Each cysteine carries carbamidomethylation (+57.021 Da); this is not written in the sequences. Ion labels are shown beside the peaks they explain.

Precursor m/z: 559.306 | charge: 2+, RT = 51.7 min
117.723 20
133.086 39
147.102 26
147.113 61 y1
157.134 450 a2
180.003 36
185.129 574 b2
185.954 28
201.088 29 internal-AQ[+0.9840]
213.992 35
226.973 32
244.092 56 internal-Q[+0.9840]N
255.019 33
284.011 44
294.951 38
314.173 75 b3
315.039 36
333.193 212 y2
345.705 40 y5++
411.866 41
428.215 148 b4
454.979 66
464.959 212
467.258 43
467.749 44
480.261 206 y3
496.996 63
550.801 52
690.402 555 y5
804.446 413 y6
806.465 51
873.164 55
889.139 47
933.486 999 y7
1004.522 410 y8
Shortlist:
1. LAQ[+0.9840]NPLFWK [firm, 99%]
Calculated mass: 1116.5968 Da | Matched intensity: 80% | Precursor neutral mass: 1116.597 Da | Order not shown by the fragments: P5-L6

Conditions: Organism(s): Homo sapiens. Proteins were subjected to digestion with trypsin. Fragmentation was done with HCD.